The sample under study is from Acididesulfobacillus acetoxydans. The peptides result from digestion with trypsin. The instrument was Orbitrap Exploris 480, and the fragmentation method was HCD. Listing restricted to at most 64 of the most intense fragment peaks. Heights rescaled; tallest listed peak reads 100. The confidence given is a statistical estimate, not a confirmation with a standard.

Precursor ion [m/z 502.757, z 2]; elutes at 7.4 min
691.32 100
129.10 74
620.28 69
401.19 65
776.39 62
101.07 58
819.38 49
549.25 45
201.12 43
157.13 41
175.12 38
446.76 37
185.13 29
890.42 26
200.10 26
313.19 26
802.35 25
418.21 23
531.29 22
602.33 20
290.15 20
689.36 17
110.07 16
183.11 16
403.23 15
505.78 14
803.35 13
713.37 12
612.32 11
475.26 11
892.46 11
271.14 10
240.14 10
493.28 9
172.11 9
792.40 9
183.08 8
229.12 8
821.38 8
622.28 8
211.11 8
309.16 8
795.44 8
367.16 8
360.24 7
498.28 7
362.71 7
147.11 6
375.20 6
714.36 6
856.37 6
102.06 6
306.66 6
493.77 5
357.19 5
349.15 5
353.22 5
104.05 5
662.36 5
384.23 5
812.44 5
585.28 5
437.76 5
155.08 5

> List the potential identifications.
EVSSAQIDR
Estimated confidence: very high

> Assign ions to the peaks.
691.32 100 [?]
129.10 74 [?]
620.28 69 [?]
401.19 65 [?]
776.39 62 [y7]
101.07 58 [immonium Q]
819.38 49 [?]
549.25 45 [?]
201.12 43 [a2]
157.13 41 [?]
175.12 38 [y1]
446.76 37 [?]
185.13 29 [?]
890.42 26 [?]
200.10 26 [?]
313.19 26 [?]
802.35 25 [?]
418.21 23 [?]
531.29 22 [y4]
602.33 20 [y5]
290.15 20 [y2]
689.36 17 [y6]
110.07 16 [?]
183.11 16 [?]
403.23 15 [y3]
505.78 14 [?]
803.35 13 [?]
713.37 12 [?]
612.32 11 [?]
475.26 11 [?]
892.46 11 [?]
271.14 10 [?]
240.14 10 [?]
493.28 9 [?]
172.11 9 [?]
792.40 9 [?]
183.08 8 [?]
229.12 8 [b2]
821.38 8 [?]
622.28 8 [?]
211.11 8 [b2-H2O]
309.16 8 [?]
795.44 8 [?]
367.16 8 [?]
360.24 7 [?]
498.28 7 [?]
362.71 7 [?]
147.11 6 [?]
375.20 6 [?]
714.36 6 [?]
856.37 6 [?]
102.06 6 [a1]
306.66 6 [?]
493.77 5 [?]
357.19 5 [?]
349.15 5 [?]
353.22 5 [?]
104.05 5 [?]
662.36 5 [?]
384.23 5 [?]
812.44 5 [?]
585.28 5 [?]
437.76 5 [?]
155.08 5 [?]
Probably co-isolated: LAQAAMQDR (2+, m/z 502.25): b2 185.13, b3 313.19, b4 384.23, y3 418.21, y4 549.25, y5 620.28, y6 691.32, b7 714.36, y7 819.38, y8 890.42